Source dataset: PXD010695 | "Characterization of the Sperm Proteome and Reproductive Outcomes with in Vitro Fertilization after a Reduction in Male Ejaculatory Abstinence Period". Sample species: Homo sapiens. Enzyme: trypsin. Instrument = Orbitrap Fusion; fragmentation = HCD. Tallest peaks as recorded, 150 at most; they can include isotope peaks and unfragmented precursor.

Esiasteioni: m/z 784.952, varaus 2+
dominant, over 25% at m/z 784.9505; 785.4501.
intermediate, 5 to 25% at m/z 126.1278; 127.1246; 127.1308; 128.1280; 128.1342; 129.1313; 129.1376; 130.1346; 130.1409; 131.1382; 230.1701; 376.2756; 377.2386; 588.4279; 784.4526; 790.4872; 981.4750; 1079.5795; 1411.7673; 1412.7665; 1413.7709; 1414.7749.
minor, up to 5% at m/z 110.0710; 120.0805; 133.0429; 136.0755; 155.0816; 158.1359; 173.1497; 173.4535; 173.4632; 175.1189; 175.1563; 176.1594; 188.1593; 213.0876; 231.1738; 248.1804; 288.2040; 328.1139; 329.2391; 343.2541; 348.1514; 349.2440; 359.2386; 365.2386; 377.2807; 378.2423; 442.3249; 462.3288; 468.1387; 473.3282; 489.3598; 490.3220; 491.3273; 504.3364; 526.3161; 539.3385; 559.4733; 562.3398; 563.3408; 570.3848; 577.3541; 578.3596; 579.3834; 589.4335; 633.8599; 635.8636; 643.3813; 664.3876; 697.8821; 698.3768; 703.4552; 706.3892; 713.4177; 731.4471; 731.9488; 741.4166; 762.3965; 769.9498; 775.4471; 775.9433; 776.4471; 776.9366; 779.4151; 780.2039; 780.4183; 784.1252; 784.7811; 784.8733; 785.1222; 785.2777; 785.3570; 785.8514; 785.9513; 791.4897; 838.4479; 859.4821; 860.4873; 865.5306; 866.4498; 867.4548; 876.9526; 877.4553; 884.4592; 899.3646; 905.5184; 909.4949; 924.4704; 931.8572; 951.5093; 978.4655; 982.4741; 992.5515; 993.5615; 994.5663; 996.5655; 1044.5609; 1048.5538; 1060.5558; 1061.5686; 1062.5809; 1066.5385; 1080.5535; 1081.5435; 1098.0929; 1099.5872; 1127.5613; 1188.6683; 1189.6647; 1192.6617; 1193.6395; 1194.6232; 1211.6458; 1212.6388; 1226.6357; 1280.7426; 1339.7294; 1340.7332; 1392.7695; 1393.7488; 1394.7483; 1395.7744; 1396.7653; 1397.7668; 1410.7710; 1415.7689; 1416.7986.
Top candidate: (tmt)-FLSSDSDVLK(tmt) (high, 99%)
Calculated mass: 1567.8863 Da
Matched intensity: 53%
Backbone bonds with an ion: 9 of 9
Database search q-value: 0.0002
Source protein: Ankyrin and armadillo repeat-containing protein (ANKAR, Q7Z5J8)
Measured neutral mass: 1567.889 Da
Residues whose order the peaks leave open: none
Matched peaks: 784.9505 -> precursor 2+ | 230.1701 -> cleaved tag | 128.1342 -> reporter ion | 127.1308 -> reporter ion | 127.1246 -> reporter ion | 376.2756 -> y1 | 981.4750 -> b7 | 126.1278 -> reporter ion | 131.1382 -> reporter ion | 129.1376 -> reporter ion | 128.1280 -> reporter ion | 129.1313 -> reporter ion | 130.1346 -> reporter ion | 130.1409 -> reporter ion | 377.2386 -> b1 | 790.4872 -> y5 | 1079.5795 -> y8 | 588.4279 -> y3 | 779.4151 -> b5 | 1192.6617 -> y9 | 490.3220 -> b2 | 775.9433 -> precursor-H2O 2+ | 982.4741 -> b7 isotope | 776.4471 -> precursor-H2O 2+ isotope | 489.3598 -> y2 | 992.5515 -> y7 | 791.4897 -> y5 isotope | 349.2440 -> a1 | 780.4183 -> b5 isotope | 577.3541 -> b3 | 231.1738 -> cleaved tag isotope | 905.5184 -> y6 | 120.0805 -> imm(F) | 866.4498 -> b6 | 993.5615 -> y7 isotope | 1061.5686 -> y8-H2O | 377.2807 -> y1 isotope | 589.4335 -> y3 isotope | 378.2423 -> b1 isotope | 703.4552 -> y4 | 462.3288 -> a2 | 664.3876 -> b4 | 491.3273 -> b2 isotope | 867.4548 -> b6 isotope | 994.5663 -> y7 2nd isotope | 578.3596 -> b3 isotope | 1062.5809 -> y8-H2O isotope | 838.4479 -> a6